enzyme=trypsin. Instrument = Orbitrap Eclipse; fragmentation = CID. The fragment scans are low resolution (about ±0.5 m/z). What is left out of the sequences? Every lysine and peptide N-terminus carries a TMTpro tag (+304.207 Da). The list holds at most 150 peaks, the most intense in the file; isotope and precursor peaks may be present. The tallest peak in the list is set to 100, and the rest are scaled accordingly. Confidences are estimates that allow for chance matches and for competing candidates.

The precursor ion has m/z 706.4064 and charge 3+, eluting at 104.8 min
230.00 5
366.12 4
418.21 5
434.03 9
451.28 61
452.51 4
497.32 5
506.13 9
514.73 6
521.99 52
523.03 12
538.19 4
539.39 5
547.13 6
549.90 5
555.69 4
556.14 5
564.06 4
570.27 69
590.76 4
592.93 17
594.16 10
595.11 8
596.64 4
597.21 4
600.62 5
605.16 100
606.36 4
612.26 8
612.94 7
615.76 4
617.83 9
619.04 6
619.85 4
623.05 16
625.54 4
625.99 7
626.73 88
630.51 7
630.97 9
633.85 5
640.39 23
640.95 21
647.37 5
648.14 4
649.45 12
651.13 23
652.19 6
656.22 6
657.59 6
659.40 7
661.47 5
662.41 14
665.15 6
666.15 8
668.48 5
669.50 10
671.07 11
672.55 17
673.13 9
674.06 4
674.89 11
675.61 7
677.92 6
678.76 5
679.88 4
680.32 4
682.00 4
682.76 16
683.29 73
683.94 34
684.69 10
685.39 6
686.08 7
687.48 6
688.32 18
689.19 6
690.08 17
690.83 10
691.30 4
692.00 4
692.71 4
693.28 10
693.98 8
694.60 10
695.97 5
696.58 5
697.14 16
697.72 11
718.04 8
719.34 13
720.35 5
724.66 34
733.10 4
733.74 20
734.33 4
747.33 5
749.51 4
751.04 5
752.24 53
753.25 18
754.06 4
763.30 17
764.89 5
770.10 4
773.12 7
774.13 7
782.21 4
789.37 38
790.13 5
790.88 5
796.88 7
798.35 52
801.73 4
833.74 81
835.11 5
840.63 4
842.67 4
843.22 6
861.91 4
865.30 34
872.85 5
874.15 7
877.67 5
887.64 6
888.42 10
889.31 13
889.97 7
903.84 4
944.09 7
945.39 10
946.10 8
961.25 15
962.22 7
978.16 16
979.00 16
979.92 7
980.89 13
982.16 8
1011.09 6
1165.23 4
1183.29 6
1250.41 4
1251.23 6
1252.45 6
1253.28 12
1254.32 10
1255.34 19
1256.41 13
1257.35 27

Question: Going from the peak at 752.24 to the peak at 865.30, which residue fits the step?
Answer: The observed gap, 113.06, agrees with the residue mass of leucine or isoleucine (L/I), 113.08.

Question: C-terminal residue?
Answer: The residue is lysine (K).

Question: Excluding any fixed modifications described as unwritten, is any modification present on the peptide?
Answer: None to report.

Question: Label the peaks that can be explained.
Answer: 434.03 is b1, 451.28 is y1, 506.13 is b6 2+, 521.99 is y2, 523.03 is y2 13C, 547.13 is b2, 570.27 is b7 2+, 617.83 is b8-H2O 2+, 626.73 is b8 2+, 651.13 is y3, 652.19 is y3 13C, 673.13 is y9 2+, 683.29 is b9 2+, 724.66 is b10-H2O 2+, 733.74 is b10 2+, 752.24 is y4, 753.25 is y4 13C, 789.37 is b11-H2O 2+, 798.35 is b11 2+, 833.74 is b12 2+, 865.30 is y5, 1252.45 is b8

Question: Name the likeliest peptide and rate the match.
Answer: EIPETHQLITEAK, confident

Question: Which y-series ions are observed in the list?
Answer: y1, y2, y3, y4, y5 and y9.

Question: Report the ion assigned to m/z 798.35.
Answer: m/z 798.35, ion b11 2+, the first 11 residues (EIPETHQLITE), charge 2+.